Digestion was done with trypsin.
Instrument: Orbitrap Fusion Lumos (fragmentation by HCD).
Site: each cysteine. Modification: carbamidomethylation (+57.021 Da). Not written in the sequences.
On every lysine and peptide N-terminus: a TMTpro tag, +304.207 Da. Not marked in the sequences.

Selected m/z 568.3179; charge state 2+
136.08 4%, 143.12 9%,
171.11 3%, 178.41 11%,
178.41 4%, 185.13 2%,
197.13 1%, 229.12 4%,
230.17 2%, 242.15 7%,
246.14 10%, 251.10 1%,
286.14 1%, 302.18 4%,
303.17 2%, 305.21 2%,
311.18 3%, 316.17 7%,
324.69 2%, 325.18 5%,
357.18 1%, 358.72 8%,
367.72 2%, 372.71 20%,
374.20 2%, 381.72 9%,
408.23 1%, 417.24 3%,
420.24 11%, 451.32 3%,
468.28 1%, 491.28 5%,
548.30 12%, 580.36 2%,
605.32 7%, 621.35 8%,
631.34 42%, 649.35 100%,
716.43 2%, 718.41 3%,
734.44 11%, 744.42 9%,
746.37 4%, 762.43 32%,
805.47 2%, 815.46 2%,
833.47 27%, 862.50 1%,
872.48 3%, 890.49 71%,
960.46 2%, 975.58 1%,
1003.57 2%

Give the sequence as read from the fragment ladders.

The precursor ion (m/z 568.3179, charge 2+) has a neutral mass of 1134.621 Da.

Here is the y series, read from the C-terminus and starting from water plus a proton (19.018):
y2 246.14: +227.12 = a gap that fits A + R, or L/I + N, or Q + V (order open)
y3 303.17: +57.03 = G
y4 374.20: +71.03 = A
From the final y ion to the full peptide (MH+): 761.43 = an open gap

b ions read from the N-terminal end; the starting point is a proton (1.007):
b1 420.24: +419.23 = D with the terminal +304.21
b2 491.28: +71.04 = A
b3 548.30: +57.02 = G
b4 649.35: +101.05 = T
b5 762.43: +113.08 = L/I
b6 833.47: +71.04 = A
b7 890.49: +57.02 = G
b8 1003.57: +113.08 = L/I
Delta mass, final b ion to full peptide (MH+ minus water): 114.05 = N

The peptide matched here is DAGTIAGLN; its mass is calculated as 1134.621 Da. Telling L from I takes more than these masses.

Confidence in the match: 99%
Peak identities:
* 143.12 = internal-GL-CO
* 171.11 = internal-GL
* 185.13 = internal-IA
* 229.12 = y2-NH3
* 242.15 = internal-IAG
* 246.14 = y2
* 286.14 = y3-NH3
* 303.17 = y3
* 305.21 = tag ion
* 357.18 = y4-NH3
* 374.20 = y4
* 420.24 = b1
* 491.28 = b2
* 548.30 = b3
* 621.35 = a4
* 631.34 = b4-H2O
* 649.35 = b4
* 734.44 = a5
* 744.42 = b5-H2O
* 762.43 = b5
* 805.47 = a6
* 815.46 = b6-H2O
* 833.47 = b6
* 862.50 = a7
* 872.48 = b7-H2O
* 890.49 = b7
* 975.58 = a8
* 1003.57 = b8